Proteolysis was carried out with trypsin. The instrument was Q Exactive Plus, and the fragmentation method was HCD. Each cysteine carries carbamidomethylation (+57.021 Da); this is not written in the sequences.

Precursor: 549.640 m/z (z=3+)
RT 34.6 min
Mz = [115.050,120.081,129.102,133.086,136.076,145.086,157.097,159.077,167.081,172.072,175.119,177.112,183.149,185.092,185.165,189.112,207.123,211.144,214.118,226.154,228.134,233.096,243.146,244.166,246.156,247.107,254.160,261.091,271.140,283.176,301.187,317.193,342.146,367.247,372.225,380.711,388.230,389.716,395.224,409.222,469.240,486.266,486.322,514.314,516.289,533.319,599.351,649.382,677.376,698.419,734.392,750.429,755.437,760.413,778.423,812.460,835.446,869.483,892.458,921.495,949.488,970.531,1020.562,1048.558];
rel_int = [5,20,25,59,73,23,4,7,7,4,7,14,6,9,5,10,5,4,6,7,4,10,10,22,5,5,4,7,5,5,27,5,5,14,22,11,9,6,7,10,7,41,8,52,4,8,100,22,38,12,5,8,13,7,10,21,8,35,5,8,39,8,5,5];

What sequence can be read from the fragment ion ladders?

Precursor record: m/z 549.640 | charge 3+ | neutral mass 1645.898 Da.

The y ladder begins at 19.018 (water plus a proton) and is read from the C-terminus:
y2 244.166: +225.148 = possibly K + P
y3 301.187: +57.021 = G
y4 372.225: +71.038 = A
y5 486.266: +114.041 = N
y6 599.351: +113.085 = L/I
y7 698.419: +99.068 = V
y8 755.437: +57.018 = G
y9 812.460: +57.023 = G
y10 869.483: +57.023 = G
y11 970.531: +101.048 = T
Delta mass, final y ion to intact peptide (MH+): 676.37 = an unread stretch

b ions read from the N-terminal end; the starting point is a proton (1.007):
b2 254.160: +253.153 = possibly P + R
b3 367.247: +113.087 = L/I
b4 514.314: +147.067 = F
b5 677.376: +163.062 = Y
b6 778.423: +101.047 = T
b7 835.446: +57.023 = G
b(n) 949.488: +114.042 = possibly N, or G + G
b(n) 1048.558: +99.070 = V

These steps get as far as <253.153>LFYTGGGVLNAG<225.148>, leaving the gaps open. Leu and Ile weigh the same, so both are written L.

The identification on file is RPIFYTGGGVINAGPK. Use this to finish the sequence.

RP accounts for the 253.153 gap (calc. 253.154).
PK accounts for the 225.148 gap (calc. 225.148).
Whole peptide: calculated 1645.894 Da, measured 1645.898.

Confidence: confident, 99%
Assignments:
- int. GG, 115.050
- imm. F, 120.081
- y1-18, 129.102
- imm. Y, 136.076
- int. GV, 157.097
- int. TG, 159.077
- int. GGG, 172.072
- b3-18^2, 175.119
- int. PI-28, 183.149
- int. PI, 211.144
- int. GGV, 214.118
- y2-18, 226.154
- int. IN, 228.134
- y2, 244.166
- b2, 254.160
- int. GGGV, 271.140
- y3-18, 283.176
- y3, 301.187
- b3, 367.247
- y4, 372.225
- b6-18^2, 380.711
- b6^2, 389.716
- b7-18^2, 409.222
- y5-17, 469.240
- y5, 486.266
- a4, 486.322
- b4, 514.314
- y6, 599.351
- a5, 649.382
- b5, 677.376
- y7, 698.419
- a6, 750.429
- y8, 755.437
- b6-18, 760.413
- b6, 778.423
- y9, 812.460
- b7, 835.446
- y10, 869.483
- a9, 921.495
- b9, 949.488
- y11, 970.531
- a10, 1020.562
- b10, 1048.558